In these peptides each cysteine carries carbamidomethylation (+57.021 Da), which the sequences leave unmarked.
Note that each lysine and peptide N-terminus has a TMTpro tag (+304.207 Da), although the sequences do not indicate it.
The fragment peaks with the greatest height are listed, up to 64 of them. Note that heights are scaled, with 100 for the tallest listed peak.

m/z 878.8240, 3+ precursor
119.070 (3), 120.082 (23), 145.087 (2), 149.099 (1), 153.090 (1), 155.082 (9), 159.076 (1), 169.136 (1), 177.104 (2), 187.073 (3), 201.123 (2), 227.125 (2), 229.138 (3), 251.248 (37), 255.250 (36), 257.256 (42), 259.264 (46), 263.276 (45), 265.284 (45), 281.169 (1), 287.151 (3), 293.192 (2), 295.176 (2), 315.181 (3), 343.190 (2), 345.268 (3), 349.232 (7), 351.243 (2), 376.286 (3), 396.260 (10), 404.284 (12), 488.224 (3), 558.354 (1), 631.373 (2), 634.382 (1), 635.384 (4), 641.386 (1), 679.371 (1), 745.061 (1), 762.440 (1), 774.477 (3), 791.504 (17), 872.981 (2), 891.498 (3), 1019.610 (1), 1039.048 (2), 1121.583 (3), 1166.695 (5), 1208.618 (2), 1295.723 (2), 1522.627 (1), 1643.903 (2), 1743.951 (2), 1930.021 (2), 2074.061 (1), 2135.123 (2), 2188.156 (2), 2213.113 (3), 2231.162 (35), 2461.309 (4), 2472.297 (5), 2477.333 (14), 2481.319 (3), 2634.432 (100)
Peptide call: VPGFGETFSLEFLDPSKR
Certainty: 0.99
Other candidates: none
Error: +5.7 ppm; Intensity explained: 39%; Backbone bonds with an ion: 9 of 17; Protein: Lysosomal phospholipase A and acyltransferase (Pla2g15, G3HKV9); Protein positions: 115-132
Peak annotations:
parent: 2634.432
y17: 2231.162
F immonium: 120.082
y4: 791.504
b1: 404.284
y4++: 396.260
y7: 1166.695
a1: 376.286
y17-H2O: 2213.113
b8-H2O: 1121.583
b6: 891.498
y4-NH3: 774.477
y8: 1295.723
y14: 1930.021
y15++: 1039.048
y12: 1743.951
b9-H2O: 1208.618
y6: 1019.610
b5: 762.440
b3: 558.354

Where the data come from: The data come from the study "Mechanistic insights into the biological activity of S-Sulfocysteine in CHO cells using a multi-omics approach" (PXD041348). Species: Cricetulus griseus. Recorded for this sample: run type: fraction series; strain: CHO-K1 GS; material: cells; extract: tryptic peptides, high pH reversed-phase fraction; fraction: fraction 4. Cleaved with trypsin. MS/MS acquired on timsTOF Pro.